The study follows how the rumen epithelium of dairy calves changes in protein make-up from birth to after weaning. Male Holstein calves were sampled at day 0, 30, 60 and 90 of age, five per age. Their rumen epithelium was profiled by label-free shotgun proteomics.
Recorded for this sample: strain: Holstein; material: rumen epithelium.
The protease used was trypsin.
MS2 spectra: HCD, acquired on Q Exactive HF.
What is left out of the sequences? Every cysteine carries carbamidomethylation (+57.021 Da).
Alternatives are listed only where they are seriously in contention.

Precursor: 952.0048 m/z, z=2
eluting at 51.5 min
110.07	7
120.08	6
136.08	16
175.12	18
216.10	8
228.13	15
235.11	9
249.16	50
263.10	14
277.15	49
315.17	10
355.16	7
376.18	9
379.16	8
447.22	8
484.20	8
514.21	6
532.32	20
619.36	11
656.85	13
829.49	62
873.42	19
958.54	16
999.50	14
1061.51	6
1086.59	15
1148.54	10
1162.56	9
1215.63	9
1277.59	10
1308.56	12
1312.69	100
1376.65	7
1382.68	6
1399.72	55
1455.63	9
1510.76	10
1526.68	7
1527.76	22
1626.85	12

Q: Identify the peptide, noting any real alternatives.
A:
1. YIVQSPEQEPLSPFLR (99%)

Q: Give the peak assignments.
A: 175.12 = y1, 532.32 = y4, 619.36 = y5, 829.49 = y7, 958.54 = y8, 1086.59 = y9, 1215.63 = y10, 1312.69 = y11, 656.85 = y11++, 1399.72 = y12, 1626.85 = y14, 277.15 = b2, 1510.76 = y13-NH3, 249.16 = a2, 216.10 = internal QS, 228.13 = internal VQ, 315.17 = internal VQS, 355.16 = internal PEQ, 484.20 = internal PEQE, 120.08 = F immonium, 136.08 = Y immonium

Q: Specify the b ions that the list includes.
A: b2.